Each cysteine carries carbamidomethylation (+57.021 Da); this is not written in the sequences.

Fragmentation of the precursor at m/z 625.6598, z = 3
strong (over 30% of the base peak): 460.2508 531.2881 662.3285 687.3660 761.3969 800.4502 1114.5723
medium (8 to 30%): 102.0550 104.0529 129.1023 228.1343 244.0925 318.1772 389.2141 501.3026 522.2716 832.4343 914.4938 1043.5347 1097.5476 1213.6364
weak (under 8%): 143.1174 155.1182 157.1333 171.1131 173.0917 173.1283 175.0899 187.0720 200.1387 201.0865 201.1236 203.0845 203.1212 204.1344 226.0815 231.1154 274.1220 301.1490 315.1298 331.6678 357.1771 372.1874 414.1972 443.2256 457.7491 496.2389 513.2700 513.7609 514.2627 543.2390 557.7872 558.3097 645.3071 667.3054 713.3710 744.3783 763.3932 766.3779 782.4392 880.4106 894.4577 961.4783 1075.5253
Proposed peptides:
1. KATTVGEINEAVMAAANGK | very high
Modifications: none | Formula: C78H135N23O28S | Precursor error: +0.4 ppm | Bond coverage: 13 of 18 | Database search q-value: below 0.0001 | Source protein: Glyceraldehyde-3-phosphate dehydrogenase (gap, Q1MC35) | Position in protein: 252-270 | Organism: Rhizobium johnstonii | Order not fixed by the main ion series: K1-A2, T3-V5, G6-E7, G18-K19
Marked peaks: 204.13: y2; 318.18: y3; 389.21: y4; 460.25: y5; 531.29: y6; 662.33: y7; 331.67: y7^2; 761.40: y8; 832.43: y9; 961.48: y10; 1075.53: y11; 200.14: b2; 501.30: b5; 687.37: b7; 800.45: b8; 914.49: b9; 457.75: b9^2; 1043.53: b10; 522.27: b10^2; 1114.57: b11; 557.79: b11^2; 1213.64: b12; 129.10: y1-H2O; 301.15: y3-NH3; 372.19: y4-NH3; 443.23: y5-NH3; 514.26: y6-NH3; 645.31: y7-NH3; 782.44: b8-H2O; 513.27: b10-H2O^2; 513.76: b10-NH3^2; 1097.55: b11-NH3; 143.12: int AV-CO; 171.11: int AV; 173.09: int AT; 173.13: int TV-CO; 175.09: int MA-CO; 187.07: int GE; 201.09: int EA; 201.12: int TV; 203.08: int MA; 203.12: int VM-CO; 226.08: int NE-H2O; 228.13: int IN; 231.12: int VM; 244.09: int NE; 274.12: int MAA; 315.13: int NEA; 357.18: int EIN; 414.20: int GEIN; 102.06: imm. E; 104.05: imm. M

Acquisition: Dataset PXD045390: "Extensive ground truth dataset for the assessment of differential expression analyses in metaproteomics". Digestion enzyme: trypsin. Instrument and fragmentation method: Orbitrap Exploris 480, HCD.